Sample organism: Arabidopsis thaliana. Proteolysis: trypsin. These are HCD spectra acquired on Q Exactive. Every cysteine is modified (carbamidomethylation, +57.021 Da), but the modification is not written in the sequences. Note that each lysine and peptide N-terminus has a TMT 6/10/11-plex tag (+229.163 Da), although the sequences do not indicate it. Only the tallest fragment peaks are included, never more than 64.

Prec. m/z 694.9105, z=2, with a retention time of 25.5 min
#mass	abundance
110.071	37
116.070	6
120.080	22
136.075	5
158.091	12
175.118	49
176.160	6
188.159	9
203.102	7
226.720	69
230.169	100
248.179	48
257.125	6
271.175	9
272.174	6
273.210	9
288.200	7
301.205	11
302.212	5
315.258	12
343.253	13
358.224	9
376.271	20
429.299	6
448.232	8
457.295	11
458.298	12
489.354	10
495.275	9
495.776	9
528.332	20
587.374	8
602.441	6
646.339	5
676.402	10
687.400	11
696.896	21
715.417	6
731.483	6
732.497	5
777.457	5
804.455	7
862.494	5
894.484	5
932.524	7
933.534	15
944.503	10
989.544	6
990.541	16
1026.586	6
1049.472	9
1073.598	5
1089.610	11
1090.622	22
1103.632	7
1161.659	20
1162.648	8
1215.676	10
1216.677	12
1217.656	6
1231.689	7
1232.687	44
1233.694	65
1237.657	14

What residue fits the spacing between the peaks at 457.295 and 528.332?
The residue matching the gap of 71.037 is alanine (A), residue mass 71.037.

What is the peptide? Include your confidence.
AGVAFQQGLIR (confident)

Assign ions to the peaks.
{"120.080": "immonium F", "158.091": "y1-NH3", "175.118": "y1", "230.169": "whole tag", "271.175": "y2-NH3", "273.210": "a1", "288.200": "y2", "301.205": "b1", "302.212": "b1 iso1", "358.224": "b2", "429.299": "a3", "457.295": "b3", "458.298": "y4", "528.332": "b4", "932.524": "y8"}

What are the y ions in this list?
y1, y2, y4 and y8.

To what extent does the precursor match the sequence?
Taking 694.9142 as the calculated m/z, the error equals -5.3 ppm.

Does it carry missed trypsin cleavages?
Missed sites: 0.